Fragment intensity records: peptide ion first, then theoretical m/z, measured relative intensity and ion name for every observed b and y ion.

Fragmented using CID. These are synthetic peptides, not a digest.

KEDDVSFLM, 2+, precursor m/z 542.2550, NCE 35
    244.6030:1 <b4++>
    258.1448:1 <b2>
    263.1424:32 <y2>
    294.1372:1 <b5++>
    337.6532:2 <b6++>
    373.1718:7 <b3>
    410.2108:9 <y3>
    411.1874:10 <b7++>
    467.7295:40 <b8++>
    488.1987:5 <b4>
    497.2428:32 <y4>
    587.2672:43 <b5>
    596.3112:3 <y5>
    674.2991:14 <b6>
    711.3382:9 <y6>
    821.3676:89 <b7>
    826.3651:1 <y7>
    934.4517:100 <b8>
    955.4077:10 <y8>

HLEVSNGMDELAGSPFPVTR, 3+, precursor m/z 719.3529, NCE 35
    236.6475:1 <y4++>
    240.1343:1 <b4++>
    251.1503:1 <b2>
    276.1666:4 <y2>
    283.6503:1 <b5++>
    310.1818:1 <y5++>
    358.7081:8 <y6++>
    369.1825:1 <b7++>
    375.2350:1 <y3>
    380.1928:1 <b3>
    402.2242:5 <y7++>
    466.2534:3 <y9++>
    472.2878:32 <y4>
    479.2613:8 <b4>
    492.2162:2 <b9++>
    522.7955:3 <y10++>
    556.7375:18 <b10++>
    566.2933:2 <b5>
    587.3168:2 <y11++>
    613.2795:57 <b11++>
    619.3562:6 <y5>
    644.8303:4 <y12++>
    648.7981:100 <b12++>
    677.3088:35 <b13++>
    680.3362:2 <b6>
    710.3505:17 <y13++>
    716.4090:3 <y6>
    737.3577:3 <b7>
    769.3512:2 <b15++>
    795.8827:1 <y15++>
    803.4410:21 <y7>
    839.3987:1 <y16++>
    842.8854:43 <b16++>
    860.4625:75 <y8>
    868.3982:6 <b8>
    888.9329:1 <y17++>
    891.4118:1 <b17++>
    931.4996:22 <y9>
    940.9460:18 <b18++>
    983.4251:7 <b9>
    991.4698:8 <b19++>
    1044.5836:2 <y10>
    1112.4677:20 <b10>
    1173.6262:1 <y11>
    1225.5518:6 <b11>
    1288.6532:1 <y12>
    1296.5889:3 <b12>
    1353.6104:2 <b13>
    1440.6423:3 <b14>
    1684.7635:1 <b16>
    1981.9324:1 <b19>

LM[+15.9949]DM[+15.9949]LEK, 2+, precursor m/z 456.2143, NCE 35
    147.1128:11 <y1>
    261.1267:19 <b2>
    276.1554:13 <y2>
    326.1545:4 <y5++>
    376.1537:12 <b3>
    389.2395:9 <y3>
    399.6722:15 <y6++>
    523.1891:6 <b4>
    536.2748:11 <y4>
    636.2731:10 <b5>
    651.3018:100 <y5>
    765.3157:24 <b6>
    798.3372:31 <y6>